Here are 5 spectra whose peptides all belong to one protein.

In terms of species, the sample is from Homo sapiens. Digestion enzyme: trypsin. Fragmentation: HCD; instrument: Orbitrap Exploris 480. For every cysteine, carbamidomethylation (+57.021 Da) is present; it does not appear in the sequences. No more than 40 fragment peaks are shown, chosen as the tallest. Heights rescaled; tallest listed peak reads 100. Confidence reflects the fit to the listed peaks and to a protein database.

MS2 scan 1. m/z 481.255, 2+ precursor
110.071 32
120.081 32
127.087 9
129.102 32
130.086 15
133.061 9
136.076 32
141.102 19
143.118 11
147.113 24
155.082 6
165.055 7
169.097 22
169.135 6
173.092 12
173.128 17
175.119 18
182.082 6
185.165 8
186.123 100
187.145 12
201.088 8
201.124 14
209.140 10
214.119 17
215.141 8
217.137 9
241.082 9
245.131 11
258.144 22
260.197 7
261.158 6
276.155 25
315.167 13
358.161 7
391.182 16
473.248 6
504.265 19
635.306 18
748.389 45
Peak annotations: 147.113 y1; 276.155 y2; 391.182 y3; 504.265 y4; 635.306 y5; 748.389 y6; 214.119 b2; 129.102 y1-H2O; 130.086 y1-NH3; 258.144 y2-H2O; 186.123 a2; 217.137 LM-CO internal; 245.131 LM internal; 358.161 LDE internal
Ranking: {"NVLMLDEK": "high"}

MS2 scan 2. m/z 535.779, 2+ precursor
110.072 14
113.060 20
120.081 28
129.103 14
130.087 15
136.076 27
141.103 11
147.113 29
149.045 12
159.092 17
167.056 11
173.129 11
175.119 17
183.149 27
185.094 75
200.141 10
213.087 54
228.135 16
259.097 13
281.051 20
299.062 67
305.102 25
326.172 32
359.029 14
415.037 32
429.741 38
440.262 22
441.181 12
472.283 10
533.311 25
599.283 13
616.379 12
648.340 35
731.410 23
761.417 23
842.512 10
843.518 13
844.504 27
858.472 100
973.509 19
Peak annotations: 147.113 y1; 533.311 y4; 648.340 y5; 761.417 y6; 858.472 y7; 429.741 y7++; 973.509 y8; 213.087 b2; 129.103 y1-H2O; 130.087 y1-NH3; 185.094 a2; 326.172 DPI internal; 599.283 PIDWS internal; 159.092 immonium W
Ranking: {"PDPIDWSLK": "high"}

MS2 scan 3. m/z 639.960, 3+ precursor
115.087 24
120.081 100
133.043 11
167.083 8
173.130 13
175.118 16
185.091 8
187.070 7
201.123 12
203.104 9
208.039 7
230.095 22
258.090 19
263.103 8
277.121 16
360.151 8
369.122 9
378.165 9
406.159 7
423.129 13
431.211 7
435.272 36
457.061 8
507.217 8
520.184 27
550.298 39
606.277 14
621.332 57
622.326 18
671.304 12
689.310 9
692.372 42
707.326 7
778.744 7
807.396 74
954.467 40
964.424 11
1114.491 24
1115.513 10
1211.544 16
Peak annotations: 175.118 y1; 435.272 y3; 550.298 y4; 621.332 y5; 692.372 y6; 807.396 y7; 954.467 y8; 1114.491 y9; 1211.544 y10; 606.277 y10++; 201.123 b2; 431.211 b4; 707.326 b6; 964.424 b8; 689.310 b6-H2O; 173.130 a2; 185.091 TT-H2O internal; 187.070 DA internal; 203.104 TT internal; 230.095 PC-CO internal; 258.090 PC internal; 263.103 FD internal; 378.165 TEF internal; 406.159 EFE internal; 423.129 CFD internal; 520.184 PCFD internal; 120.081 immonium F; 133.043 immonium C(cam)
Ranking: {"VTTEFEPCFDAADFIR": "high"}

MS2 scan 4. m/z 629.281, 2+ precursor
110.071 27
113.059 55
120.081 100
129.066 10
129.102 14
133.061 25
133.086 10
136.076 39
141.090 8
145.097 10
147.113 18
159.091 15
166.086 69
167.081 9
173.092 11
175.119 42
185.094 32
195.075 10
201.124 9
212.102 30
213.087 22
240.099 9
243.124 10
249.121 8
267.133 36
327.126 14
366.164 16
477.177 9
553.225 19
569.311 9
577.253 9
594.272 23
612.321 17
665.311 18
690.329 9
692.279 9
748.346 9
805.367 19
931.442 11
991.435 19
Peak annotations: 166.086 y1; 267.133 y2; 931.442 y8; 213.087 b2; 327.126 b3; 692.279 b6; 805.367 b7; 991.435 b9; 249.121 y2-H2O; 195.075 b2-H2O; 185.094 a2; 145.097 AT-CO internal; 173.092 AT internal; 212.102 PN internal; 577.253 PNPMH internal; 594.272 PMHID internal; 665.311 PMHIDA internal; 110.071 immonium H; 120.081 immonium F
Ranking: {"DPNPMHIDATF": "high"}

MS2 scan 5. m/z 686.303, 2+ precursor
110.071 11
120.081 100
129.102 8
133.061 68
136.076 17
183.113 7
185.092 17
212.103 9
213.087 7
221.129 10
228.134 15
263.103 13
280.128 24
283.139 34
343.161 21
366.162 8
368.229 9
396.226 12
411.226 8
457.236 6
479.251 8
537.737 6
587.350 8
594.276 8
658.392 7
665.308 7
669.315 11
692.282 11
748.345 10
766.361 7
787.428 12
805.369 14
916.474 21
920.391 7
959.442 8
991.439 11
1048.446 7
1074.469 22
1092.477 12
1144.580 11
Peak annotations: 133.061 y1; 280.128 y2; 213.087 b2; 692.282 b6; 805.369 b7; 920.391 b8; 991.439 b9; 1092.477 b10; 263.103 y2-NH3; 1074.469 b10-H2O; 537.737 b10-H2O++; 185.092 a2; 212.103 PN internal; 366.162 PMH internal; 665.308 PMHIDA internal; 110.071 immonium H; 120.081 immonium F
Ranking: {"DPNPMHIDATFN": "high"}

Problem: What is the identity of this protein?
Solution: Glycine amidinotransferase, mitochondrial (GATM, P50440).

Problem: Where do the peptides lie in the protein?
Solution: PDPIDWSLK (144-152), VTTEFEPCFDAADFIR (245-260), DPNPMHIDATF (298-308), DPNPMHIDATFN (298-309), NVLMLDEK (361-368).

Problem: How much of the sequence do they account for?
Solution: The covered part amounts to 45 of 423 residues (11%).